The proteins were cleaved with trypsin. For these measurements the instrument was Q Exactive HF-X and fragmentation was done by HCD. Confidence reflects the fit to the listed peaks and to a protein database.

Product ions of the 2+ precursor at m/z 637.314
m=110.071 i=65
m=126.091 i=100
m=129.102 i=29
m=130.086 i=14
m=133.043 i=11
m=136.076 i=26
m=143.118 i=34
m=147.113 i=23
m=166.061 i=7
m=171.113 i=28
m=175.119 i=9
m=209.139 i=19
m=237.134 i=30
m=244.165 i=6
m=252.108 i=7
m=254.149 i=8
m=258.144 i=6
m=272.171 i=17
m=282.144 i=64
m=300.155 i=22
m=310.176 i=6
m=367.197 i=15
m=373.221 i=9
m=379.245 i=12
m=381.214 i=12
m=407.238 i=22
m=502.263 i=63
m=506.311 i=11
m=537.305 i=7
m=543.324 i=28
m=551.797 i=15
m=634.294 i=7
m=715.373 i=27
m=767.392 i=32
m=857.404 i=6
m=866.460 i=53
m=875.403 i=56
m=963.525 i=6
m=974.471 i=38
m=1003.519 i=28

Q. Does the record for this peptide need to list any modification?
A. Yes. Modification entry: acetylation on K2 and carbamidomethylation on C4.

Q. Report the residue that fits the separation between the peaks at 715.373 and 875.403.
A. The residue matching the gap of 160.030 is cysteine (C) with carbamidomethylation, residue mass 160.031.

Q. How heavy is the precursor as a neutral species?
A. A neutral mass of 1272.613 Da follows from (m/z − 1.00728) × 2.

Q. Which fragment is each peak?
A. [(126.091, "Imm-K(ac)-NH3"), (282.144, "b2-H2O"), (875.403, "y8"), (974.471, "y9"), (143.118, "Imm-K(ac)"), (543.324, "y5"), (715.373, "y7"), (300.155, "b2"), (272.171, "y2"), (381.214, "b3-H2O"), (133.043, "Imm-C(cam)"), (175.119, "y1"), (373.221, "y3")]

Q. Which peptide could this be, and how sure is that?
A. EK[Acetyl]VC[Carbamidomethyl]GDGLTPR
Conf.: 0.99
Alternative assignments: none

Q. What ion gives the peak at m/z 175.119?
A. That peak, m/z 175.119, is y1: the last residue (R), charge 1+.

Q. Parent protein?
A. Electron transfer oxidoreductase (SCO4559, Q9XAQ1), residues 49 to 59.

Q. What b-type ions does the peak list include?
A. b2.

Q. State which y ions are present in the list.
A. y1, y2, y3, y5, y7, y8 and y9.